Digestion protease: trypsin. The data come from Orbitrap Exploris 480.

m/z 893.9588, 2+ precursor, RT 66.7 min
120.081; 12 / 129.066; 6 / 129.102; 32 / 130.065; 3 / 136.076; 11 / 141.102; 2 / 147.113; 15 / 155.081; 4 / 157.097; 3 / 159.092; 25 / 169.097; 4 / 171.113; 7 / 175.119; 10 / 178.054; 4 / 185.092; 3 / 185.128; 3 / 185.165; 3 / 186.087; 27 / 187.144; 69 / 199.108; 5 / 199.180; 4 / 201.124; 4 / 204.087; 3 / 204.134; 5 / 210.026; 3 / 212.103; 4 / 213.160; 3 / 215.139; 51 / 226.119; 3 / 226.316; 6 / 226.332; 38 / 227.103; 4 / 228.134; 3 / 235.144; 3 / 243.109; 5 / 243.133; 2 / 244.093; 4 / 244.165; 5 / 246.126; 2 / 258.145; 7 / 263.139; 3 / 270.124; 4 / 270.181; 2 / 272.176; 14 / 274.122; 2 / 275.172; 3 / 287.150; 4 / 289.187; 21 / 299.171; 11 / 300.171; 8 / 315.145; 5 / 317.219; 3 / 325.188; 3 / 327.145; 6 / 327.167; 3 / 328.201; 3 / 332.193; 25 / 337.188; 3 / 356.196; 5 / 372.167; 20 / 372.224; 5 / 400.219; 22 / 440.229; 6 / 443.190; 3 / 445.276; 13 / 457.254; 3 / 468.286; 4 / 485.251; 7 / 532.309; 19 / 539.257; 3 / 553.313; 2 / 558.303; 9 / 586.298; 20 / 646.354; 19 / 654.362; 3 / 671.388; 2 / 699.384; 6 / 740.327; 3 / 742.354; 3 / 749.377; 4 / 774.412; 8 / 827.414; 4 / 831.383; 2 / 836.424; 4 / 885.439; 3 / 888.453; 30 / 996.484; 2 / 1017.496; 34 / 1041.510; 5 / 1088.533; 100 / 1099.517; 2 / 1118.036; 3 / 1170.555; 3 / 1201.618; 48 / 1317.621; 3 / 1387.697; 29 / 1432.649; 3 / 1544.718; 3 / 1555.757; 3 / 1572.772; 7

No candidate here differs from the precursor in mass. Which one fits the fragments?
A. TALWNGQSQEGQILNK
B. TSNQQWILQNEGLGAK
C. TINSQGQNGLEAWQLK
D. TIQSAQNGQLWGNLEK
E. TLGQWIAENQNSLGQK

Choice E (TLGQWIAENQNSLGQK).

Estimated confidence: almost certain
Peak labels:
1088.533,y10
187.144,a2
215.139,b2
1201.618,y11
1017.496,y9
129.102,y1-H2O
888.453,y8
1387.697,y12
186.087,int GQ
159.092,imm W
332.193,y3
400.219,b4
586.298,b5
372.167,int GQW
532.309,y5
646.354,y6
147.113,y1
272.176,int WI-CO
445.276,y4
299.171,int LGQ
558.303,a5
774.412,y7
300.171,int WI
485.251,int LGQW
171.113,int LG
1572.772,y14
258.145,y2-NH3
699.384,b6
372.224,a4
315.145,int QW
243.109,int NQ
244.165,a3
201.124,int SL
287.150,int QW-CO
244.093,int EN
749.377,y13-H2O^2
275.172,y2
1555.757,y14-NH3
443.190,int AENQ
885.439,prec-NH3^2
185.128,int IA
671.388,a6
996.484,b9-NH3
Likely also present: VGAQDFEDVSYESTLK (2+, m/z 894.42): b2 157.097, b3 228.134, b4 356.196, y7 827.414, y9 1041.510, y10 1170.555, y11 1317.621, y12 1432.649